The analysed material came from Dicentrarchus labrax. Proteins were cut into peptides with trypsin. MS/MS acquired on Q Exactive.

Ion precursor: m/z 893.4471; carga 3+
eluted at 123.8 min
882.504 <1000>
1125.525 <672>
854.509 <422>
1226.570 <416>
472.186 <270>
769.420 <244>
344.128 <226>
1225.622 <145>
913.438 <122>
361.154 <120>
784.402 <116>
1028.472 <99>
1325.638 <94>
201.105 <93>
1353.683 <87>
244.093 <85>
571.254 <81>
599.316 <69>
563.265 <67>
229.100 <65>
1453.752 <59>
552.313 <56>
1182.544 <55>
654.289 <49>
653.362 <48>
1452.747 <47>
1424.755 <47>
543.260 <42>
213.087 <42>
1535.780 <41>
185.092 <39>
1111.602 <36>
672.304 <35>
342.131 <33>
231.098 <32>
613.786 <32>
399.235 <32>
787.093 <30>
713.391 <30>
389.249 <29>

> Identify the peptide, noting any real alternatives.
1. RLEAELGIPMDQVTPDEMTYLTR, probability 0.99

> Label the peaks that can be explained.
185.092 int. PD-CO, 201.105 int. PM-CO, 213.087 int. PD, 229.100 int. PM, 244.093 int. DQ, 342.131 int. PDE, 344.128 int. PMD, 389.249 y3, 399.235 b3, 472.186 int. PMDQ, 552.313 y4, 563.265 y9^2+, 571.254 int. PMDQV, 599.316 b5, 613.786 y10^2+, 653.362 y5, 672.304 int. PMDQVT, 769.420 b7, 784.402 y6, 854.509 a8, 882.504 b8, 913.438 y7, 1028.472 y8, 1125.525 y9, 1225.622 b11, 1226.570 y10, 1325.638 y11, 1353.683 b12, 1424.755 a13, 1452.747 b13, 1453.752 b13 M+1, 1535.780 b14-H2O

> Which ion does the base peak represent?
m/z 882.504 is identified as b8, representing the first 8 residues (RLEAELGI), charge 1+.

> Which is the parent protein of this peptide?
isopentenyl-diphosphate Delta-isomerase (idi1, A0A8P4G3Q9), residues 211 to 233.

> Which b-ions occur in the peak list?
b3, b5, b7, b8, b11, b12 and b13.

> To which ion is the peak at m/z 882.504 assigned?
The annotation at m/z 882.504 is b8, which stands for the first 8 residues (RLEAELGI), charge 1+.